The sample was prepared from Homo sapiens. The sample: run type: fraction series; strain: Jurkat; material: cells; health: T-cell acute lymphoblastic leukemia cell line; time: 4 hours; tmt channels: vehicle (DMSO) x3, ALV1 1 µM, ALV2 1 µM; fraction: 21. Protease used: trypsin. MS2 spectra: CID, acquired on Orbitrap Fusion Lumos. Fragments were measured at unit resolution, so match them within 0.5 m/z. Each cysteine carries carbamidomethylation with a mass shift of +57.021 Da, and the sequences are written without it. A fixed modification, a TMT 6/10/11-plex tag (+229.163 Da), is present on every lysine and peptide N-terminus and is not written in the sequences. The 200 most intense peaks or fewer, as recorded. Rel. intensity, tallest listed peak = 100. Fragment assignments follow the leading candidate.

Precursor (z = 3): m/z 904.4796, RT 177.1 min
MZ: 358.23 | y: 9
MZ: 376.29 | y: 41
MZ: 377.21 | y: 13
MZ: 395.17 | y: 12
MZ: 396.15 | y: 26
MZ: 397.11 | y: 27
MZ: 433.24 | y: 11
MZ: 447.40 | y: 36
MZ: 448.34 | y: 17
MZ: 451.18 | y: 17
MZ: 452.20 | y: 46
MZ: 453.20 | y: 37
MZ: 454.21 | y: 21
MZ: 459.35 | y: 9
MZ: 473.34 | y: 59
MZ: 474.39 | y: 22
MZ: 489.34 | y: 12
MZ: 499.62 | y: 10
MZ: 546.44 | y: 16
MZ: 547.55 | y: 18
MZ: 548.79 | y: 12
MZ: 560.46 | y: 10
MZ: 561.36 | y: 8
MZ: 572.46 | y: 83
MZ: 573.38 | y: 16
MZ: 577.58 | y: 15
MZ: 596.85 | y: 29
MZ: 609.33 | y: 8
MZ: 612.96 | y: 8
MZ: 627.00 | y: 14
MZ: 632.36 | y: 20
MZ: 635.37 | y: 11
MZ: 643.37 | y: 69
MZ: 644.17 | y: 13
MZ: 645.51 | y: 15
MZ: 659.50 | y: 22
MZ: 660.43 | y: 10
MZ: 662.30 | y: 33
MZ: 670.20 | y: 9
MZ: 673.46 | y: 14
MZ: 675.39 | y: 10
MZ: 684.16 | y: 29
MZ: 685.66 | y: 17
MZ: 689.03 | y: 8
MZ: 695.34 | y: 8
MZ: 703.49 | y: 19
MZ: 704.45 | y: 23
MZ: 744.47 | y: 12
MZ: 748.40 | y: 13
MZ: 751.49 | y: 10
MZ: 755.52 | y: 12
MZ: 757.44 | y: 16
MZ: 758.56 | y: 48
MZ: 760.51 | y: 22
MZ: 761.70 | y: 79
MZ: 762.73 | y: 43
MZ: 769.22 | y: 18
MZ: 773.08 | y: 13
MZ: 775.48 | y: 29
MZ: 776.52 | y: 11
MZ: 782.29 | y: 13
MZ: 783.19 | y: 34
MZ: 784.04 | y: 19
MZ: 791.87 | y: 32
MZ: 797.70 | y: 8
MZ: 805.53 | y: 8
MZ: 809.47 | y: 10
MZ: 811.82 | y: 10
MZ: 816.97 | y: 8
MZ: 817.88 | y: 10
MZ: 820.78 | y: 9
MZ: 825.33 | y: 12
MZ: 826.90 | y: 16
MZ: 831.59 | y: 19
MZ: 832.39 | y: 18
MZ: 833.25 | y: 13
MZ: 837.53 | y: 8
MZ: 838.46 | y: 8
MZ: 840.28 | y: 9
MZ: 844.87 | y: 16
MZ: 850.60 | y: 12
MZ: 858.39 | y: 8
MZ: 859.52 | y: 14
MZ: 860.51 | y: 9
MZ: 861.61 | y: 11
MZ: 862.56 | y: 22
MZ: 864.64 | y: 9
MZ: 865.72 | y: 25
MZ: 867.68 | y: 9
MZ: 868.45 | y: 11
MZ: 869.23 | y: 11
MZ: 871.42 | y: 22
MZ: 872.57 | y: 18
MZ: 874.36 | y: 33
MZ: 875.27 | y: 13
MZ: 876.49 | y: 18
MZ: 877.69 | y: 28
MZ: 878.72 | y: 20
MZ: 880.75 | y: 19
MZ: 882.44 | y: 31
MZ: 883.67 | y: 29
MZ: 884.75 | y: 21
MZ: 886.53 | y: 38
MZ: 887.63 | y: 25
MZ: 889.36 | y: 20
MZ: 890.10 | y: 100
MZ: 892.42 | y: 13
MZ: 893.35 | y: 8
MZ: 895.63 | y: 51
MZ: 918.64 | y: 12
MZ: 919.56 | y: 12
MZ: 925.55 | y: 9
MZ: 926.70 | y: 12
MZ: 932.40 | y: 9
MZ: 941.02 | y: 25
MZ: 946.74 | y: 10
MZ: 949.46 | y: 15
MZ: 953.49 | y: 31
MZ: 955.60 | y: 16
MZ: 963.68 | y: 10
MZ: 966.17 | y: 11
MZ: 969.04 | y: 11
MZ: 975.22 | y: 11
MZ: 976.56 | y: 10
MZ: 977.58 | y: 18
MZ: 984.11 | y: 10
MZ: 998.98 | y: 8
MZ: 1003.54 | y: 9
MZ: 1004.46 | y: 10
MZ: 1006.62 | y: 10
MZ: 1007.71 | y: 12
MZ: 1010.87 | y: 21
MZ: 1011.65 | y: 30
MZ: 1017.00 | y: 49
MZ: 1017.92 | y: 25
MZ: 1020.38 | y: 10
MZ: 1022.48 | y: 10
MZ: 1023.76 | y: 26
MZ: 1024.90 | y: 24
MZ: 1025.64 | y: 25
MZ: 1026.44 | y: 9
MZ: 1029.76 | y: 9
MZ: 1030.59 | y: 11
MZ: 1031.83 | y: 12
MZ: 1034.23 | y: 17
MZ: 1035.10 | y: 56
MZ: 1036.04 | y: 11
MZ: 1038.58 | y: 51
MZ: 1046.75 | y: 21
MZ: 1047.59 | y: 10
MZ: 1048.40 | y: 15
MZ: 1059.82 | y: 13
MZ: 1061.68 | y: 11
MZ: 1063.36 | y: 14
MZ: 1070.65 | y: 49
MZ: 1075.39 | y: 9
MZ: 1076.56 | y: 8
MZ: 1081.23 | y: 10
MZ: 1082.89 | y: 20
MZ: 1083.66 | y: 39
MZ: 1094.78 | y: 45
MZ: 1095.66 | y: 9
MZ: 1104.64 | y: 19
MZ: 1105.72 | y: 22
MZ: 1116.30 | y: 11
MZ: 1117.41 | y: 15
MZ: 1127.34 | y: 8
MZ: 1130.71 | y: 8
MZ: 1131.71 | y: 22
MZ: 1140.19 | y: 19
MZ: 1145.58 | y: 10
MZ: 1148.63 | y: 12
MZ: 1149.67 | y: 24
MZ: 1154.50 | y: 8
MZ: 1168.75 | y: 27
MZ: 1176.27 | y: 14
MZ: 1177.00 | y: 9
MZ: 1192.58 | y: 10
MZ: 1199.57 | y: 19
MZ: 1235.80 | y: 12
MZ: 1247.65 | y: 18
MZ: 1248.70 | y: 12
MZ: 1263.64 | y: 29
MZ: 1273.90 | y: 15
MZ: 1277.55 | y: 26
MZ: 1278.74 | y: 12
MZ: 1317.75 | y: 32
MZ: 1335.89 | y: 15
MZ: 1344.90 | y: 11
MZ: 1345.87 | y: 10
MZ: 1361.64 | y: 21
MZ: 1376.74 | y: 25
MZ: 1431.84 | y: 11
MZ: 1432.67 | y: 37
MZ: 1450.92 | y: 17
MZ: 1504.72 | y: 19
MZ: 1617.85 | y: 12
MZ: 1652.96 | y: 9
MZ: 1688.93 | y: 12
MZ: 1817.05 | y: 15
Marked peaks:
376.29 y1
572.46 y3
643.37 y4
758.56 y5
895.63 y6
1023.76 y7
1094.78 y8
1335.89 y10
760.51 y12²⁺
882.44 y14²⁺
925.55 y15²⁺
1025.64 y17²⁺
1176.27 y19²⁺
662.30 b3
775.48 b4
862.56 b5
949.46 b6
1192.58 b8
1263.64 b9
1376.74 b10
689.03 b10²⁺
1504.72 b11
1617.85 b12
809.47 b12²⁺
1688.93 b13
1817.05 b14
977.58 b15²⁺
1035.10 b16²⁺
1070.65 b17²⁺
1168.75 b19²⁺
377.21 y1 M+1
573.38 y3 M+1
644.17 y4 M+1
776.52 b4 M+1
1095.66 y8 M+1
Top hit: MWDLSSNQ[Deamidated]AIQIAQHDAPVK
Confidence in the match: 70%
Alternative assignments: MWDLSSN[Deamidated]QAIQIAQHDAPVK - 30%
These differ only in where the modification sits.
Protein match: mRNA export factor RAE1 (RAE1, P78406)
Residues: 112-131